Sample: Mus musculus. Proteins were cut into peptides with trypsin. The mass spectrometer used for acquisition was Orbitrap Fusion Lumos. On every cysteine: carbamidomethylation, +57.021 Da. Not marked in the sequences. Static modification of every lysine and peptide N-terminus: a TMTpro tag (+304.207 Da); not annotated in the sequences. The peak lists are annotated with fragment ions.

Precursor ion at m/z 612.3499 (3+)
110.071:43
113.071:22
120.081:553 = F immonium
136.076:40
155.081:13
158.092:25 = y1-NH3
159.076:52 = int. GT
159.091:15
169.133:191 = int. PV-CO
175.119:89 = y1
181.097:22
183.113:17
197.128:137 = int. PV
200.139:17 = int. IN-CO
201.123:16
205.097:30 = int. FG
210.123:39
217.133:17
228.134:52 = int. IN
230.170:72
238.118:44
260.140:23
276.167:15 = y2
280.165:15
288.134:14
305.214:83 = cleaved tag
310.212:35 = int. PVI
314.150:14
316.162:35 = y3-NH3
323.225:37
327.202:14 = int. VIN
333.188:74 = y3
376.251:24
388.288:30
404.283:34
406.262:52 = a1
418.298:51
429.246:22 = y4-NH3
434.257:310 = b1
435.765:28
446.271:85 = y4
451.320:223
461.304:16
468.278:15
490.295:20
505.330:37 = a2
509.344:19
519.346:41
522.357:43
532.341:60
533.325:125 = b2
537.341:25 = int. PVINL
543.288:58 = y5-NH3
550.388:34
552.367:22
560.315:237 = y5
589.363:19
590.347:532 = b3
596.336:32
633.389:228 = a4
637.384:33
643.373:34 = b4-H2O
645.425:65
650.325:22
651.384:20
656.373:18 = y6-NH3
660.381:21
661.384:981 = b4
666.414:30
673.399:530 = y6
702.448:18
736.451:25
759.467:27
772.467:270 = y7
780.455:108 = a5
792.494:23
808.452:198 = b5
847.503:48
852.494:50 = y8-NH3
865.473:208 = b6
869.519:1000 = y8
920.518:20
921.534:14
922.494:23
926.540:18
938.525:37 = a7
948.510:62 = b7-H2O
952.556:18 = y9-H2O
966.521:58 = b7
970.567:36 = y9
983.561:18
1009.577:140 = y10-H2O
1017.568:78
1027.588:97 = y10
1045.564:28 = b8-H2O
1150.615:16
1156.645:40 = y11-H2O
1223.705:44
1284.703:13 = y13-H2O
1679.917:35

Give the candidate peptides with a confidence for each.
EVGAFGTPVINLGTR
Certainty: 99%
Runners-up: none found

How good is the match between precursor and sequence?
With a calculated m/z of 612.3497, the error comes to +0.3 ppm.

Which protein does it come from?
Bifunctional UDP-N-acetylglucosamine 2-epimerase/N-acetylmannosamine kinase (Gne, Q91WG8), residues 307 to 321.

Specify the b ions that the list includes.
b1, b2, b3, b4, b5, b6 and b7.

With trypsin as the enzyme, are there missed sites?
No missed sites.